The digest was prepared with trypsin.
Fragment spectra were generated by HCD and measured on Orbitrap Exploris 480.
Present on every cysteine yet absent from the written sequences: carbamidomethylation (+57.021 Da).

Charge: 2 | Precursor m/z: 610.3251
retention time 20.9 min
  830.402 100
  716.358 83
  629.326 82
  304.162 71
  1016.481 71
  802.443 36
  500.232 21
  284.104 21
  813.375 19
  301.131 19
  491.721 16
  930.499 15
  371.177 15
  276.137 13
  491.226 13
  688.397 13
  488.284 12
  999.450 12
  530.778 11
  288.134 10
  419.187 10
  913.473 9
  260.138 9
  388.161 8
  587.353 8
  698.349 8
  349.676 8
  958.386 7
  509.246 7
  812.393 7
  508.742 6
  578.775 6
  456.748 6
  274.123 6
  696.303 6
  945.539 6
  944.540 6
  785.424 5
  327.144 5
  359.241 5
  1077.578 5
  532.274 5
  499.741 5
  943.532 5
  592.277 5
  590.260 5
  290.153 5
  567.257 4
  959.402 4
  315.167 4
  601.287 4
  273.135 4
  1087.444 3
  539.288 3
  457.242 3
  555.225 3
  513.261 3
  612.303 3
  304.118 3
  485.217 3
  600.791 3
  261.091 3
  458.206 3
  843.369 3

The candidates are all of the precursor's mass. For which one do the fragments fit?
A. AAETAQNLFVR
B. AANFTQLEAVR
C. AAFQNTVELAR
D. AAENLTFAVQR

C

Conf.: confident
Labelled peaks: 359.241 y3; 488.284 y4; 587.353 y5; 688.397 y6; 802.443 y7; 930.499 y8; 1077.578 y9; 539.288 y9++; 290.153 b3; 785.424 y7-NH3; 913.473 y8-NH3; 456.748 y8-H2O++; 457.242 y8-NH3++; 530.778 y9-NH3++
Further peaks fit a co-eluting peptide: TTWNSPLDER (2+, m/z 609.79): 304.162 y2; 419.187 y3; 532.274 y4; 590.260 b5; 629.326 y5; 716.358 y6; 830.402 y7; 1016.481 y8